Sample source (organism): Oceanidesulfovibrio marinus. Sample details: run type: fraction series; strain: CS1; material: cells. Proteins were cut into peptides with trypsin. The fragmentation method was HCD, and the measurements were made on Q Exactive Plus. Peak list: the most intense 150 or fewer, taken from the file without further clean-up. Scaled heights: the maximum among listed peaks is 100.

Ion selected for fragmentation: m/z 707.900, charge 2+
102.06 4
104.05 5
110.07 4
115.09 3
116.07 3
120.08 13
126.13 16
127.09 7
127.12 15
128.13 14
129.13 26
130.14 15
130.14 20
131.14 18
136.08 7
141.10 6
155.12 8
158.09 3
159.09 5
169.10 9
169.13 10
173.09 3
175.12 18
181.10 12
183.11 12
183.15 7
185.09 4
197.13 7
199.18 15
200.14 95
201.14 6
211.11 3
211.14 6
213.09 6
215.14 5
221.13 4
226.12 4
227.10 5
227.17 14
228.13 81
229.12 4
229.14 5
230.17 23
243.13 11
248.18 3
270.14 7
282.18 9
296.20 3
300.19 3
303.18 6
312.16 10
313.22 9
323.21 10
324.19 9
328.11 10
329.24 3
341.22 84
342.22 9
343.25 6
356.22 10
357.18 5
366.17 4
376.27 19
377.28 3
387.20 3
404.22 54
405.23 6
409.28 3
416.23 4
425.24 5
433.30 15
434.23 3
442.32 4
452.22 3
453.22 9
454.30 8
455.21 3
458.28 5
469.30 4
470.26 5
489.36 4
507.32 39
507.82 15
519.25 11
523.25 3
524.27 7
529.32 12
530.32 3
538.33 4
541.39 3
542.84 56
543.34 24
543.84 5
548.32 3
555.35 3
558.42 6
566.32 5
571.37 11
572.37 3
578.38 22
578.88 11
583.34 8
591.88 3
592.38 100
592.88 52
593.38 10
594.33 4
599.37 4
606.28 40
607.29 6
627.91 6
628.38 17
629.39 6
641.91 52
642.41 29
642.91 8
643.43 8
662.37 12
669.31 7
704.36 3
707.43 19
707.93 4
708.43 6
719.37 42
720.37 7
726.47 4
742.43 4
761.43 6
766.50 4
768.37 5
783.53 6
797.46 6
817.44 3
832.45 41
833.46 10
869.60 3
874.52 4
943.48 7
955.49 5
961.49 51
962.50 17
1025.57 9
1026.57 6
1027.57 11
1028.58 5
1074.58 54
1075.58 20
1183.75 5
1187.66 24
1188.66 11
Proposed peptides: {"NLLLELLSDTGAR": "very strong, 99%"}
Chemical formula: C61H107N17O21
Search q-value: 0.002
From protein: NAD(P)-dependent oxidoreductase (DQK91_14375, A0A6P1ZEQ8)
Residues: 199-211
Protein's organism: Oceanidesulfovibrio marinus
Assigned peaks:
a2	200.14
b3	341.22
b2	228.13
y10	1074.58
y4	404.22
y9	961.49
y7	719.37
y8	832.45
y6	606.28
reporter ion	129.13
y11	1187.66
reporter ion	130.14
y10 isotope	1075.58
reporter ion	131.14
y1	175.12
y9 isotope	962.50
reporter ion	126.13
reporter ion	127.12
LL-CO internal	199.18
reporter ion	130.14
LL internal	227.17
reporter ion	128.13
y5	519.25
LE internal	243.13
y11 isotope	1188.66
b3-H2O	323.21
LLE internal	356.22
y8 isotope	833.46
b3 isotope	342.22
a3	313.22
b3-NH3	324.19
b4	454.30
b5	583.34
y9-H2O	943.48
y7 isotope	720.37
y3	303.18
y4 isotope	405.23
a2 isotope	201.14
y6 isotope	607.29
LE-CO internal	215.14
b2 isotope	229.14
b5-NH3	566.32
y11++	594.33
Imm-E	102.06
LLLE internal	469.30
a5	555.35
y1-NH3	158.09
b2-NH3	211.11
y4-NH3	387.20